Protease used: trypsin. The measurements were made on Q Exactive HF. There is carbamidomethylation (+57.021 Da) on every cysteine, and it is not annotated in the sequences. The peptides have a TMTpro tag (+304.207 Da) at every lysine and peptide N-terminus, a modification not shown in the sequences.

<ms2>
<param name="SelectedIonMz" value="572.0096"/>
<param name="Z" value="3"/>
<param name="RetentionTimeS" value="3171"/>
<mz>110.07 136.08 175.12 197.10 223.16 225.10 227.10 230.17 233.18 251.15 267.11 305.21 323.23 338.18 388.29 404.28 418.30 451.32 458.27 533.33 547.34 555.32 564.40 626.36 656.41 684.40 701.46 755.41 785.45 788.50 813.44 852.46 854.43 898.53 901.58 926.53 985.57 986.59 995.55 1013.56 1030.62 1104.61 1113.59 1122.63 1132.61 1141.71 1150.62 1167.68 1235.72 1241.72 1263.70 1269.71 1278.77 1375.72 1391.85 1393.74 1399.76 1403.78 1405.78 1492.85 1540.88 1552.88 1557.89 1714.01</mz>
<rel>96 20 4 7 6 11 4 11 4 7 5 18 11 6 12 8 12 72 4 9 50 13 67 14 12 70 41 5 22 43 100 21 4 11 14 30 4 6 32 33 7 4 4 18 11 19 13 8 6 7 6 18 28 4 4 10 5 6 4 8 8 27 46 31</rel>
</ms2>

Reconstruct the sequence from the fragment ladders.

At charge 3+, a precursor m/z of 572.0096 gives a neutral mass of 1713.007 Da.

y series | from C-terminus | start H2O + H+ (19.018):
y1 451.32: +432.30 = K(+304.21)
y2 564.40: +113.08 = L/I
y3 701.46: +137.06 = H
y4 788.50: +87.04 = S
y5 901.58: +113.08 = L/I
y6 1030.62: +129.04 = E
y7 1167.68: +137.06 = H
Going from the last y ion to the whole peptide (MH+): 546.33 = tentatively E + L/I, after taking off the terminal +304.21, order unknown

b-ion series, N-terminus onward, starting at 1.007 (a proton):
b1 418.30: +417.29 = L/I with the terminal +304.21
b2 547.34: +129.04 = E
b3 684.40: +137.06 = H
b4 813.44: +129.04 = E
b5 926.53: +113.09 = L/I
b6 1013.56: +87.03 = S
b7 1150.62: +137.06 = H
b8 1263.70: +113.08 = L/I
Whole peptide (MH+, less water) minus the last b ion: 432.30 = K(+304.21)

Match: LEHEISHLK, calculated mass 1713.007 Da. The mass differences alone cannot distinguish L from I.

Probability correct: 0.99
Fragment ions: 110.07 (Imm-H), 197.10 (SH-CO internal), 223.16 (HL-CO internal), 225.10 (SH internal), 251.15 (HL internal), 267.11 (EH internal), 305.21 (whole tag), 338.18 (ISH internal), 418.30 (b(1)), 451.32 (y(1)), 547.34 (b(2)), 564.40 (y(2)), 656.41 (a(3)), 684.40 (b(3)), 701.46 (y(3)), 785.45 (a(4)), 788.50 (y(4)), 813.44 (b(4)), 898.53 (a(5)), 901.58 (y(5)), 926.53 (b(5)), 995.55 (b(6)-H2O), 1013.56 (b(6)), 1030.62 (y(6)), 1122.63 (a(7)), 1132.61 (b(7)-H2O), 1150.62 (b(7)), 1167.68 (y(7)), 1263.70 (b(8)), 1714.01 (parent)